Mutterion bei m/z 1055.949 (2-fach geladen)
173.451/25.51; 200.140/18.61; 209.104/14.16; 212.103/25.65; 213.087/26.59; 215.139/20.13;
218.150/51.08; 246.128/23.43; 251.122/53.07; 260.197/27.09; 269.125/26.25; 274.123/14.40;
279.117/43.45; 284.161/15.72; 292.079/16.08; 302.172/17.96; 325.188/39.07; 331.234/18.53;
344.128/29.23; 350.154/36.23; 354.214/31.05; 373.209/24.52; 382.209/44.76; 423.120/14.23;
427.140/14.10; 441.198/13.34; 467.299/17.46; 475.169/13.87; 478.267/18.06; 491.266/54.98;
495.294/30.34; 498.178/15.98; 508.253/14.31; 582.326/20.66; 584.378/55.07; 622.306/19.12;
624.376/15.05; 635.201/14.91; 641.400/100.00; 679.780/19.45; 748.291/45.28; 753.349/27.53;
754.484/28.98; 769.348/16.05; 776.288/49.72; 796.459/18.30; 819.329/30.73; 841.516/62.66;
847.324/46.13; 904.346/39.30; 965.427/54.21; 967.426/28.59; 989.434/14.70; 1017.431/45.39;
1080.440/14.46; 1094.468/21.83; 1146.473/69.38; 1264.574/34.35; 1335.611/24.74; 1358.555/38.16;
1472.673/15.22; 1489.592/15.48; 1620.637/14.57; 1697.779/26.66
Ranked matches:
1. MFAC(cam)EHAGIEPDMMC(cam)IAK 99%
Molecular formula: C88H139N23O27S5 | Matched intensity: 59% | Protein: Adenosylmethionine-8-amino-7-oxononanoate aminotransferase (bioA, D5RA44) | Position in protein: 268-285 | Organism: Fusobacterium nucleatum | Observed mass: 2109.883 Da | Residues whose order the peaks leave open: M1-F2, C4-E5, P11-D12, A17-K18
Fragment annotation:
173.451/25.51 "unassigned"; 200.140/18.61 "y2-H2O"; 209.104/14.16 "HA internal"; 212.103/25.65 "unassigned"; 213.087/26.59 "PD internal"; 215.139/20.13 "unassigned";
218.150/51.08 "y2"; 246.128/23.43 "C(cam)I-CO internal"; 251.122/53.07 "a2"; 260.197/27.09 "unassigned"; 269.125/26.25 "unassigned"; 274.123/14.40 "C(cam)I internal";
279.117/43.45 "b2"; 284.161/15.72 "unassigned"; 292.079/16.08 "MC(cam) internal"; 302.172/17.96 "unassigned"; 325.188/39.07 "unassigned"; 331.234/18.53 "y3";
344.128/29.23 "PDM internal"; 350.154/36.23 "b3"; 354.214/31.05 "unassigned"; 373.209/24.52 "unassigned"; 382.209/44.76 "unassigned"; 423.120/14.23 "MMC(cam) internal";
427.140/14.10 "C(cam)EH internal"; 441.198/13.34 "unassigned"; 467.299/17.46 "unassigned"; 475.169/13.87 "PDMM internal"; 478.267/18.06 "unassigned"; 491.266/54.98 "y4";
495.294/30.34 "unassigned"; 498.178/15.98 "AC(cam)EH internal"; 508.253/14.31 "unassigned"; 582.326/20.66 "unassigned"; 584.378/55.07 "unassigned"; 622.306/19.12 "y5";
624.376/15.05 "unassigned"; 635.201/14.91 "PDMMC(cam) internal"; 641.400/100.00 "unassigned"; 679.780/19.45 "b12^2"; 748.291/45.28 "a6"; 753.349/27.53 "y6";
754.484/28.98 "unassigned"; 769.348/16.05 "unassigned"; 776.288/49.72 "b6"; 796.459/18.30 "unassigned"; 819.329/30.73 "a7"; 841.516/62.66 "unassigned";
847.324/46.13 "b7"; 904.346/39.30 "b8"; 965.427/54.21 "y8"; 967.426/28.59 "unassigned"; 989.434/14.70 "a9"; 1017.431/45.39 "b9";
1080.440/14.46 "unassigned"; 1094.468/21.83 "y9"; 1146.473/69.38 "b10"; 1264.574/34.35 "y11"; 1335.611/24.74 "y12"; 1358.555/38.16 "b12";
1472.673/15.22 "y13"; 1489.592/15.48 "b13"; 1620.637/14.57 "b14"; 1697.779/26.66 "unassigned"

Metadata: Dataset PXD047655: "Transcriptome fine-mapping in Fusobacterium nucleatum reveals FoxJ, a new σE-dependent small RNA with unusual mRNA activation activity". The biological source of the sample is Fusobacterium nucleatum subsp. nucleatum ATCC 23726. Conditions of this sample: strain: ATCC 23726; material: cells; genome: NZ_CP028109.1. Proteolysis was carried out with trypsin. MS/MS on Orbitrap Fusion, fragmentation by HCD.